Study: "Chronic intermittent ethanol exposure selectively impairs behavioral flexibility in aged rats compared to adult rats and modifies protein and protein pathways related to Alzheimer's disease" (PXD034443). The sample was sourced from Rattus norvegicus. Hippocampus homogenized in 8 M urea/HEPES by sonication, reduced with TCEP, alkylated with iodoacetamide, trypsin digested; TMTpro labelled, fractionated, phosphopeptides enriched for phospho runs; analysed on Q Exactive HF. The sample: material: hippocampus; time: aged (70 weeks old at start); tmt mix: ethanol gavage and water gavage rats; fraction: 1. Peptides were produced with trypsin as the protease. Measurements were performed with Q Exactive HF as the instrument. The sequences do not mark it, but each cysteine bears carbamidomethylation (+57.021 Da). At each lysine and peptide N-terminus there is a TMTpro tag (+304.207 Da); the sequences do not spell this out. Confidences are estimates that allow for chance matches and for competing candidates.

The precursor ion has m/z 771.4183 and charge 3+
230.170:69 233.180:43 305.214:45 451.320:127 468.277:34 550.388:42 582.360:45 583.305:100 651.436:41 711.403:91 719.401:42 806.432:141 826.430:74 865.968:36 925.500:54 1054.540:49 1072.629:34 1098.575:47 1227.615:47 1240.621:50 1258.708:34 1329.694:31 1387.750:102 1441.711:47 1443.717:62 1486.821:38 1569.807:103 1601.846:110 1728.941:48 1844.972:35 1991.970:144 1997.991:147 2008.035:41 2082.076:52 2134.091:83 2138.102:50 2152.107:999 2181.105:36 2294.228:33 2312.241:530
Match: YDGKWEVDEMK
Reliability: high, 99%
PTMs: only the fixed ones
Formula: C86[13C]21H165N17[15N]6O30S
Mass error: -0.4 ppm
Explained intensity: 39%
Bonds covered: 9 of 10
Observed mass: 2311.233 Da
Order not fixed by the main ion series: G3-K4
Marked peaks:
230.170 69 ?
233.180 43 ?
305.214 45 intact tag
451.320 127 y1
468.277 34 b1
550.388 42 ?
582.360 45 y2
583.305 100 b2
651.436 41 ?
711.403 91 y3
719.401 42 ?
806.432 141 ?
826.430 74 y4
865.968 36 ?
925.500 54 y5
1054.540 49 y6
1072.629 34 b4
1098.575 47 ?
1227.615 47 ?
1240.621 50 y7
1258.708 34 b5
1329.694 31 ?
1387.750 102 b6
1441.711 47 ?
1443.717 62 ?
1486.821 38 b7
1569.807 103 ?
1601.846 110 b8
1728.941 48 ?
1844.972 35 y10
1991.970 144 ?
1997.991 147 ?
2008.035 41 ?
2082.076 52 ?
2134.091 83 ?
2138.102 50 ?
2152.107 999 ?
2181.105 36 ?
2294.228 33 ?
2312.241 530 p